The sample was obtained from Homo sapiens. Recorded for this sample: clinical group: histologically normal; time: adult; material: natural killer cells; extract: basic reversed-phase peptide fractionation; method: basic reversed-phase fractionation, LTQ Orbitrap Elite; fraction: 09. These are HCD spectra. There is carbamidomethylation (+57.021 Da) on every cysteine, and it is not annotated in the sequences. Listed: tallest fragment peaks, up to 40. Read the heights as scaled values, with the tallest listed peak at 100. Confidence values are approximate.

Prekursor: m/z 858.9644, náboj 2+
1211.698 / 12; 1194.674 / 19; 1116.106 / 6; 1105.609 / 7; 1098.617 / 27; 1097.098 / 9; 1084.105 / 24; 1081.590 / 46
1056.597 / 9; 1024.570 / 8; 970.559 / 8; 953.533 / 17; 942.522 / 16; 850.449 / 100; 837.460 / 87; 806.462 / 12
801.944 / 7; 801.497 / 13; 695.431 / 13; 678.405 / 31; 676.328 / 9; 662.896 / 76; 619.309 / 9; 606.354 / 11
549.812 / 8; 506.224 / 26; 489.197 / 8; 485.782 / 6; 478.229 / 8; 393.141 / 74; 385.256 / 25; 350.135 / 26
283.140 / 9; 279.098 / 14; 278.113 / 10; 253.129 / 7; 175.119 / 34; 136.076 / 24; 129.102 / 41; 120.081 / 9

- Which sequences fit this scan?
  (+43.01)-AYDLLGAFQPGRPLR
Assignment confidence: confident
Next best: none found

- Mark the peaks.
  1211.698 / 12 y11; 1194.674 / 19 y11-NH3; 1116.106 / 6 ?; 1105.609 / 7 ?; 1098.617 / 27 y10; 1097.098 / 9 ?; 1084.105 / 24 ?; 1081.590 / 46 y10-NH3
1056.597 / 9 ?; 1024.570 / 8 y9-NH3; 970.559 / 8 y8; 953.533 / 17 y8-NH3; 942.522 / 16 ?; 850.449 / 100 prec-NH3++; 837.460 / 87 ?; 806.462 / 12 y7-NH3
801.944 / 7 y14++; 801.497 / 13 ?; 695.431 / 13 y6; 678.405 / 31 y6-NH3; 676.328 / 9 b6; 662.896 / 76 y12++; 619.309 / 9 b5; 606.354 / 11 y11++
549.812 / 8 y10++; 506.224 / 26 b4; 489.197 / 8 ?; 485.782 / 6 y8++; 478.229 / 8 a4; 393.141 / 74 b3; 385.256 / 25 y3; 350.135 / 26 ?
283.140 / 9 internal QPG; 279.098 / 14 internal YD; 278.113 / 10 b2; 253.129 / 7 ?; 175.119 / 34 y1; 136.076 / 24 imm Y; 129.102 / 41 ?; 120.081 / 9 imm F

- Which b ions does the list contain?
  b2, b3, b4, b5 and b6.